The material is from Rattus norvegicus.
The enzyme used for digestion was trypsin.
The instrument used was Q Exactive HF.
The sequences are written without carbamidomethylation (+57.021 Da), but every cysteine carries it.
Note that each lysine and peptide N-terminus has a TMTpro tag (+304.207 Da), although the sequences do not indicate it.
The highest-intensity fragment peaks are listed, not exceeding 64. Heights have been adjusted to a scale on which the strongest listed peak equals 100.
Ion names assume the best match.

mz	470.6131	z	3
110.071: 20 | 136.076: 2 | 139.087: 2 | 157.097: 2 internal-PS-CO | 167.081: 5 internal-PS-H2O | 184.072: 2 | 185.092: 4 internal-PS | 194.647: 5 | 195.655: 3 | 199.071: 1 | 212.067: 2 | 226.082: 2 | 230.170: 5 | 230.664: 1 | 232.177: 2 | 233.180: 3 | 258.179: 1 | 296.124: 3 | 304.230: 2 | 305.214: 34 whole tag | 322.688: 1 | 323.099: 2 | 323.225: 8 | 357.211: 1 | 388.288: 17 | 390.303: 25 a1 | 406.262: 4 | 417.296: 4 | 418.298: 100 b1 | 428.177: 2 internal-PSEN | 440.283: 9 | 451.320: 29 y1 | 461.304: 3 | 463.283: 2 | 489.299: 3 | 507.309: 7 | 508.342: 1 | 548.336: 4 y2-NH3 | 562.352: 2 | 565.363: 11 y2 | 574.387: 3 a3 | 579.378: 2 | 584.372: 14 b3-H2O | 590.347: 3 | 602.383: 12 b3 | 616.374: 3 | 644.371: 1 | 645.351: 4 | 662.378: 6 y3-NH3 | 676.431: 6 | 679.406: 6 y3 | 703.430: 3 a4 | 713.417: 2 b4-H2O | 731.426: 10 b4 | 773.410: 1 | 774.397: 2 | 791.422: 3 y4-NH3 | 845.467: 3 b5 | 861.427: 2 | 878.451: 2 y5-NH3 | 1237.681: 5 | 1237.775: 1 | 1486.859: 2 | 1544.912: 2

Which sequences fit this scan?
  IPSENNK [firm, 99%]

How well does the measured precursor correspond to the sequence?
Expected m/z 470.6130; deviation +0.2 ppm.

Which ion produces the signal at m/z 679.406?
The ion observed at m/z 679.406 is y3. It represents the last 3 residues (NNK), charge 1+.

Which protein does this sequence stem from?
Vesicle-associated membrane protein 7 (Vamp7, Q9JHW5), residues 36 to 42.

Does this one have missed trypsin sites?
None were missed.